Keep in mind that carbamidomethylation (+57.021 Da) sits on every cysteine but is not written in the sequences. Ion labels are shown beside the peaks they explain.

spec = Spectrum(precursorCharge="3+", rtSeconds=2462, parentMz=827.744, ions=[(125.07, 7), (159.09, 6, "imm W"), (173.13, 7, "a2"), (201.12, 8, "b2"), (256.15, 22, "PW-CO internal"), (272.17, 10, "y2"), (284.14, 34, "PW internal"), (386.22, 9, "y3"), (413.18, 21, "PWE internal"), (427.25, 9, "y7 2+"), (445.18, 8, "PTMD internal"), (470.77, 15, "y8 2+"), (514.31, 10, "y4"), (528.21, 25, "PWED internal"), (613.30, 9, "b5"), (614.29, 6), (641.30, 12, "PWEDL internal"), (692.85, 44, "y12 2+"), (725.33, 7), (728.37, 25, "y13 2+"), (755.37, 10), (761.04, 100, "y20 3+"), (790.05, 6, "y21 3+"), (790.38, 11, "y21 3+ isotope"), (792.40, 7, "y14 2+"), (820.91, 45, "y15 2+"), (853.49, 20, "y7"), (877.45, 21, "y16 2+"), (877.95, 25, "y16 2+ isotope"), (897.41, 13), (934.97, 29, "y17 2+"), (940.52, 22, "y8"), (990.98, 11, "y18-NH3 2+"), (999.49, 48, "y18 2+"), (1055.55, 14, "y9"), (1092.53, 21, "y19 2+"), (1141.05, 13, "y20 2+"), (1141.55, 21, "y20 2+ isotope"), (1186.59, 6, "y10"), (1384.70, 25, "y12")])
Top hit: LSPWEDLGQAPTMDSPLEKNPR (99%)
Monoisotopic mass: 2480.2006 Da
Cleavages seen: 17 of 21
Taxon: Homo sapiens
Stretches of unproven order: P11-T12, P16-E18, P21-R22

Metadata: Sample organism: Homo sapiens. Proteins were proteolysed with trypsin. How were the ions fragmented? By HCD.